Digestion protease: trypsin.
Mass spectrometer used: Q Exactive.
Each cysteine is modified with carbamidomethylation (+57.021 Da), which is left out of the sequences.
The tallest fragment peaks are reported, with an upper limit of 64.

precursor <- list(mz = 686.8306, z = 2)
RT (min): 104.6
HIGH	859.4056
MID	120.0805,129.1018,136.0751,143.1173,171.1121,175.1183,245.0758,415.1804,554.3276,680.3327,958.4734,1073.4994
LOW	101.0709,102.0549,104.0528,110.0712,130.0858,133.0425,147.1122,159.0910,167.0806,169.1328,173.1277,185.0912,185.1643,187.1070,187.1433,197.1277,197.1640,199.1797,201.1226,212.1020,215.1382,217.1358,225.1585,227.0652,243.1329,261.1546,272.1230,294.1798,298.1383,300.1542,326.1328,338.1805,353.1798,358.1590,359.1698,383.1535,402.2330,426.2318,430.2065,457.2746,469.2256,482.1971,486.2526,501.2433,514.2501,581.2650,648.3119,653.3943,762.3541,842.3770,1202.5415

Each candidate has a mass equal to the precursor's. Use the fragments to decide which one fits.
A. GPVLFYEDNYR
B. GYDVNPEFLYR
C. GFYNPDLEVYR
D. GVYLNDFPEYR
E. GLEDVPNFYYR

Which one? E, GLEDVPNFYYR.

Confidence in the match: 99%
Annotated peaks: 175.1183 y1, 338.1805 y2, 501.2433 y3, 648.3119 y4, 762.3541 y5, 859.4056 y6, 430.2065 y6^2, 958.4734 y7, 1073.4994 y8, 1202.5415 y9, 171.1121 b2, 300.1542 b3, 415.1804 b4, 514.2501 b5, 842.3770 y6-NH3, 143.1173 a2, 486.2526 a5, 169.1328 internal-VP-CO, 197.1277 internal-VP, 212.1020 internal-PN, 215.1382 internal-LE-CO, 227.0652 internal-ED-H2O, 243.1329 internal-LE, 245.0758 internal-ED, 358.1590 internal-LED, 359.1698 internal-PNF, 102.0549 Imm-E, 120.0805 Imm-F, 136.0751 Imm-Y
Likely interfering peptide: SGHEAVVPSVCFMVPPVNK/3 at m/z 685.34, with 147.1122 y1, 261.1546 y2, 457.2746 y4, 482.1971 b5, 554.3276 y5, 581.2650 b6, 653.3943 y6, 680.3327 b7